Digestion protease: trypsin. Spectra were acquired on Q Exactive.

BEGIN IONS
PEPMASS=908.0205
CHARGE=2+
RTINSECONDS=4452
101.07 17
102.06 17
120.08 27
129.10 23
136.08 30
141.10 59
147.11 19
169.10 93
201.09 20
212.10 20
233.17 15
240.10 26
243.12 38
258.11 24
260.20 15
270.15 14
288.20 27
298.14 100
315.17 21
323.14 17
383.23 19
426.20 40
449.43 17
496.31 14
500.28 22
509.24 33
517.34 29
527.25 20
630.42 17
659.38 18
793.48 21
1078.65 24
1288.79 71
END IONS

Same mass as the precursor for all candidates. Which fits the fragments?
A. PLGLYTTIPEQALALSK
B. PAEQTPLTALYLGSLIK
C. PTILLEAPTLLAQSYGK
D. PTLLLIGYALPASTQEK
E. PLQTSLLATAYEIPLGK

B, i.e. PAEQTPLTALYLGSLIK.

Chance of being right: 0.99
Peak identities:
b3	298.14
b2	169.10
y12	1288.79
a2	141.10
b4	426.20
b5-H2O	509.24
imm. Y	136.08
y5	517.34
internal EQ-H2O	240.10
y10	1078.65
internal EQ	258.11
y1-H2O	129.10
y7	793.48
internal AE	201.09
b5	527.25
internal PLTA	383.23
y1	147.11
internal PLTALY	659.38
imm. Q	101.07
imm. E	102.06
y6	630.42
y2	260.20
a3	270.15
internal PLTAL	496.31